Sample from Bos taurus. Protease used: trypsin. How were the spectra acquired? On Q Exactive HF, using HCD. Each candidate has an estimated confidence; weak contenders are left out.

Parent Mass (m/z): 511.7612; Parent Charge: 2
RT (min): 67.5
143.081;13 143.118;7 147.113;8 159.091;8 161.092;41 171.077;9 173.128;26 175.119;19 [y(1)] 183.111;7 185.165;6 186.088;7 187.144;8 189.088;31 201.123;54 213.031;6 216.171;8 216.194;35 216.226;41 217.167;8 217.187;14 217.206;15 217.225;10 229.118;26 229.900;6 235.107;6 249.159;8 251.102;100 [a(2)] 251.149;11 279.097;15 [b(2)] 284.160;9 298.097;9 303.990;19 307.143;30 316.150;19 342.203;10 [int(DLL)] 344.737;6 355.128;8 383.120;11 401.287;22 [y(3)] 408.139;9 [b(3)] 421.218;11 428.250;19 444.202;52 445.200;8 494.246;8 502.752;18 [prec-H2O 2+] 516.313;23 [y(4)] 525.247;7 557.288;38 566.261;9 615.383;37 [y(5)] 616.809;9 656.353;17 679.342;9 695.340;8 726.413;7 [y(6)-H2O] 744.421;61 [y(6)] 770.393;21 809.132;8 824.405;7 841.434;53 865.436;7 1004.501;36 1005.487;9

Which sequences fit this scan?
  DYEVDLLR (99%)
Apparently also in the isolation window: TSLDLYANVIHC(+57.02)K/3 at m/z 511.93, with y(1) 147.113, b(2) 189.088, y(2) 307.143, y(3) 444.202, y(4) 557.288, y(5) 656.353, y(6) 770.393, y(7) 841.434, y(8) 1004.501